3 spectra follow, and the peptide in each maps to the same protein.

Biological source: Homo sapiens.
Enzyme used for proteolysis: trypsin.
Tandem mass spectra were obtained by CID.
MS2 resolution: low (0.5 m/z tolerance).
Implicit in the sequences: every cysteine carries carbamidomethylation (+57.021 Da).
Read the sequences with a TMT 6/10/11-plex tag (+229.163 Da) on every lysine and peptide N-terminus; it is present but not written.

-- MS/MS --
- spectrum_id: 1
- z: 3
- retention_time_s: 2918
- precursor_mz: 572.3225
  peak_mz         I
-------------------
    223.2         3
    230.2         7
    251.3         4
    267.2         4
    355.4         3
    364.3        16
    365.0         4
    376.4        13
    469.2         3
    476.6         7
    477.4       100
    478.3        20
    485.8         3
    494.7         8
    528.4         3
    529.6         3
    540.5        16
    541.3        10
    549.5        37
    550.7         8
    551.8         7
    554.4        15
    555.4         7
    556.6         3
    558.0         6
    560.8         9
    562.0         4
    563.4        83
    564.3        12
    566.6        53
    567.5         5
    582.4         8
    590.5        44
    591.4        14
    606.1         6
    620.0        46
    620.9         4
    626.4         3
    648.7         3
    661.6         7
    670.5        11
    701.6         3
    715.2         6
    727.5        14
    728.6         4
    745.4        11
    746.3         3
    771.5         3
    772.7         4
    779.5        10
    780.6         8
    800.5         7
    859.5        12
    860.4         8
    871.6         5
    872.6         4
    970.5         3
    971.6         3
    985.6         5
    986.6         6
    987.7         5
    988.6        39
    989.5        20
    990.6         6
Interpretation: GPPTYNEHITK
Confidence in the match: confident, 99%
Next best: -
Annotated peaks: 477.4 is y2 | 563.4 is b8(2+) | 566.6 is precursor-H2O(3+) | 620.0 is b9(2+) | 590.5 is y3 | 988.6 is b7 | 478.3 is y2+i | 989.5 is b7+i | 364.3 is y4(2+) or b5-H2O(2+) | 554.4 is a4 or b8-H2O(2+) | 727.5 is y4 | 591.4 is y3+i | 376.4 is y1 | 859.5 is b6 | 670.5 is b10(2+) | 745.4 is b5 | 494.7 is b7(2+) | 860.4 is b6+i | 582.4 is b4 | 715.2 is y10(2+) | 728.6 is y4+i | 746.3 is b5+i

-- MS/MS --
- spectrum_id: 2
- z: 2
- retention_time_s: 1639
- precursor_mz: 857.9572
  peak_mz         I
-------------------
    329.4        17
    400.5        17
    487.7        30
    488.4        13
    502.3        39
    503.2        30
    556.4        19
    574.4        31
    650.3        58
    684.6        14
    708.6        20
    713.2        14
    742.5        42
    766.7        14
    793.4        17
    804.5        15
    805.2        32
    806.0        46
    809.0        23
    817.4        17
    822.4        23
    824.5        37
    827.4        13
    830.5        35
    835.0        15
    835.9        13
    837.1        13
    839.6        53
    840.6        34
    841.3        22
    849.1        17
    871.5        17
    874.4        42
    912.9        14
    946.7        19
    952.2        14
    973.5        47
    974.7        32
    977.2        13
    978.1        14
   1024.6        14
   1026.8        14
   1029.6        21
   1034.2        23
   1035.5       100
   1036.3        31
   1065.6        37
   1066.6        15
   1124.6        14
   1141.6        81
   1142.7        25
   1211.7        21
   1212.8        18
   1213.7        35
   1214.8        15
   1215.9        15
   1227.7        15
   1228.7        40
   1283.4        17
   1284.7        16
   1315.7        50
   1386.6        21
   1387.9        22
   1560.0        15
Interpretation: VASSPAPPEGPSHPR
Confidence in the match: confident, 99%
Next best: -
Annotated peaks: 1141.6 is y11 | 650.3 is y6 | 839.6 is b7 | 1315.7 is y13 | 973.5 is y9 | 742.5 is b6 | 1228.7 is y12 | 1065.6 is b9 | 840.6 is b7+i | 974.7 is y9+i | 574.4 is b4 | 1142.7 is y11+i | 1386.6 is y14 | 556.4 is b4-H2O | 849.1 is precursor-H2O(2+) | 329.4 is b1 | 1066.6 is b9+i | 1124.6 is y11-NH3

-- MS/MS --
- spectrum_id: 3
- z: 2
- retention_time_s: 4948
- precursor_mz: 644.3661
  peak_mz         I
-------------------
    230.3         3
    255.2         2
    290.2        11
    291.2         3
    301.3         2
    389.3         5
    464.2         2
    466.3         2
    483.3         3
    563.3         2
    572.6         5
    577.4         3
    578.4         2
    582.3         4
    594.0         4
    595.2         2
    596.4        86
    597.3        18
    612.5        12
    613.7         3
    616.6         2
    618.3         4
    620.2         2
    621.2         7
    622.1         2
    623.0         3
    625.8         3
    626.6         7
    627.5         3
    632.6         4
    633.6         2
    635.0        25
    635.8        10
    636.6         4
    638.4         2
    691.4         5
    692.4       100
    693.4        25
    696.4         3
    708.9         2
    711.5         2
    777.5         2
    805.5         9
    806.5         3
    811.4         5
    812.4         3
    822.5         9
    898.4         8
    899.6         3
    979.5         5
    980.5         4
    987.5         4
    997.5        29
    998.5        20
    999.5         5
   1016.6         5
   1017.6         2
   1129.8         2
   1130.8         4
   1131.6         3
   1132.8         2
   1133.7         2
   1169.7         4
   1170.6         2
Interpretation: AYLDIPNPR
Confidence in the match: confident, 99%
Next best: -
Annotated peaks: 692.4 is b4 | 596.4 is y5 | 635.0 is precursor-H2O(2+) | 693.4 is b4+i | 597.3 is y5+i | 805.5 is b5 | 1016.6 is b7 | 987.5 is y8 | 483.3 is y4 | 577.4 is b3 | 464.2 is b2 | 777.5 is a5 | 301.3 is b1 | 1017.6 is b7+i | 255.2 is y2-NH3 | 466.3 is y4-NH3

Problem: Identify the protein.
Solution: Citron Rho-interacting kinase (CIT, O14578).